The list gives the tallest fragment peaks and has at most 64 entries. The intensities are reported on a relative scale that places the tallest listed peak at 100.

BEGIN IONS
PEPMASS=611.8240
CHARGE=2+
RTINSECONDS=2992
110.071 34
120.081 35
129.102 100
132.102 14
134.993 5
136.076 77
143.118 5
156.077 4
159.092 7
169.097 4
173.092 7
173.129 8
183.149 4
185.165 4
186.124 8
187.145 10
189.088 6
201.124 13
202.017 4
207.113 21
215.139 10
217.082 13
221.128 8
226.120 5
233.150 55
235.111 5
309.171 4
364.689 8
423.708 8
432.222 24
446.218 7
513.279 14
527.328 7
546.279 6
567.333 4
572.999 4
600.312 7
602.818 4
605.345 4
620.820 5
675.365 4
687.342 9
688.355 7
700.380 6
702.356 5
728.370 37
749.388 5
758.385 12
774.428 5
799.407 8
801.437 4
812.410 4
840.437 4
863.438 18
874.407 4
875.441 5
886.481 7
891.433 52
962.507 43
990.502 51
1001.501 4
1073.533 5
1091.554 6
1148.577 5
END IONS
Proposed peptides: {"SELRNQYVTL": "99%"}
Elemental formula: C53H87N15O18; Precursor error: -1.6 ppm; Matched intensity: 53%; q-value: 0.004; Observed mass: 1221.633 Da; Stretches of unproven order: S1-E2, L3-N5
Assignments:
m/z 132.10: y1
m/z 136.08: imm Y
m/z 173.13: internal VT-CO
m/z 189.09: a2
m/z 201.12: internal VT
m/z 215.14: y2-H2O
m/z 217.08: b2
m/z 233.15: y2
m/z 364.69: b6++
m/z 446.22: b7++
m/z 513.28: internal ELRN
m/z 546.28: b9++
m/z 600.31: b5
m/z 602.82: precursor-H2O++
m/z 700.38: a6
m/z 728.37: b6
m/z 863.44: a7
m/z 874.41: b7-NH3
m/z 891.43: b7
m/z 962.51: a8
m/z 990.50: b8
m/z 1073.53: b9-H2O
m/z 1091.55: b9

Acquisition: The study's record names Escherichia coli and Homo sapiens. Recorded for this sample: strain: A549; material: cells. The experiment did not involve protease digestion of the sample. MS/MS on Orbitrap Exploris 480, fragmentation by HCD.